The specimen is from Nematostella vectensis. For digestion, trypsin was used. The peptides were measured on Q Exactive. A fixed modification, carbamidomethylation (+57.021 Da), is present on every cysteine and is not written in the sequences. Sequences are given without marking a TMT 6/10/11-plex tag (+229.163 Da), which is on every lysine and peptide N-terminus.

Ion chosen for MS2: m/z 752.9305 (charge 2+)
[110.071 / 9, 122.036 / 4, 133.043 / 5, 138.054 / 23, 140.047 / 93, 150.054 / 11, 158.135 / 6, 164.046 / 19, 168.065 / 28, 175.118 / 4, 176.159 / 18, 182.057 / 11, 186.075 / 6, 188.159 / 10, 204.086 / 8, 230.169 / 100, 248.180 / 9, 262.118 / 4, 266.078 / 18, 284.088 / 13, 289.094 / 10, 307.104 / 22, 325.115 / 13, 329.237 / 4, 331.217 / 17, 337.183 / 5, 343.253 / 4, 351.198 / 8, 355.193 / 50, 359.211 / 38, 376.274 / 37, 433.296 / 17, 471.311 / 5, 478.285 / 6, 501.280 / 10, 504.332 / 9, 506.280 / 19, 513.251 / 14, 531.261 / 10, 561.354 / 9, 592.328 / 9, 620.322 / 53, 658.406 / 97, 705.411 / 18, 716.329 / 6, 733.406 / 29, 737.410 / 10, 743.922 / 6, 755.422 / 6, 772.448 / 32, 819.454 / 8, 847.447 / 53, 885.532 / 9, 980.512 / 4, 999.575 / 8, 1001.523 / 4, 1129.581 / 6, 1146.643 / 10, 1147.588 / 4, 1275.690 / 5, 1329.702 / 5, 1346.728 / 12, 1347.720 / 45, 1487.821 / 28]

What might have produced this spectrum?
EFNINPGQK (0.99)

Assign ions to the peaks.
{"tag ion": 230.169, "y4": 658.406, "b3": 620.322, "b5": 847.447, "b1": 359.211, "y1": 376.274, "y5": 772.448, "b4": 733.406, "b2": 506.280, "a4": 705.411, "a1": 331.217, "y8": 1146.643, "y2": 504.332, "a3": 592.328, "y3": 561.354, "y6": 885.532, "y7": 999.575, "a5": 819.454, "a2": 478.285, "y5-NH3": 755.422, "prec-H2O^2": 743.922, "b8": 1129.581, "b7": 1001.523}